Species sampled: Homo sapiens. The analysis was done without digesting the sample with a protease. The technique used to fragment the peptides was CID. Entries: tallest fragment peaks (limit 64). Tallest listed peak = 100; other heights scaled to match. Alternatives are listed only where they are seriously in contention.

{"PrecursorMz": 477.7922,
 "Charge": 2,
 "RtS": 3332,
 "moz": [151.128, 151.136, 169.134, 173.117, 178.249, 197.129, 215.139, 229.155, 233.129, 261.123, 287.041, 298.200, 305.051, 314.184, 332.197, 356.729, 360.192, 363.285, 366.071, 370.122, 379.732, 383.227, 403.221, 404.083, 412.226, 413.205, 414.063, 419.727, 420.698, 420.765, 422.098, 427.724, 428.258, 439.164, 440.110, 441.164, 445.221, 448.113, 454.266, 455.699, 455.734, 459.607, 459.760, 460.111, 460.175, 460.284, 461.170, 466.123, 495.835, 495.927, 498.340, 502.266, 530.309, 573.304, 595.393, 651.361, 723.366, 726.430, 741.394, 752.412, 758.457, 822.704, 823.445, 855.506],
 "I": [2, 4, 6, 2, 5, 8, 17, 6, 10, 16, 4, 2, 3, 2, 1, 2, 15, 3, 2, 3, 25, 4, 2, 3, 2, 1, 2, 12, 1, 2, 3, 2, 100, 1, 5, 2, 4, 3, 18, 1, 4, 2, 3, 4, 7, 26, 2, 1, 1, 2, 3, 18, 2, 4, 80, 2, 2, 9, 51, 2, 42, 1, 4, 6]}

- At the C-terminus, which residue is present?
  Leucine or isoleucine, written L/I.

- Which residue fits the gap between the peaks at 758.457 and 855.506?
  A gap of 97.049 fits proline (P), residue mass 97.053.

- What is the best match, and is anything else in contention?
  1) VPYPRIPL, 98%

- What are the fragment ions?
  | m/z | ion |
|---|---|
| 428.258 | y7^2+ |
| 595.393 | y5 |
| 758.457 | y6 |
| 379.732 | y6^2+ |
| 261.123 | internal-PY |
| 360.192 | b3 |
| 233.129 | internal-PY-CO |
| 726.430 | b6 |
| 197.129 | b2 |
| 855.506 | y7 |
| 229.155 | y2 |
| 169.134 | a2 |
| 498.340 | y4 |
| 530.309 | internal-YPRI |
| 298.200 | y5^2+ |
| 332.197 | a3 |

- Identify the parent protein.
  Tyrosine-protein kinase CSK (CSK, P41240), residues 385 to 392.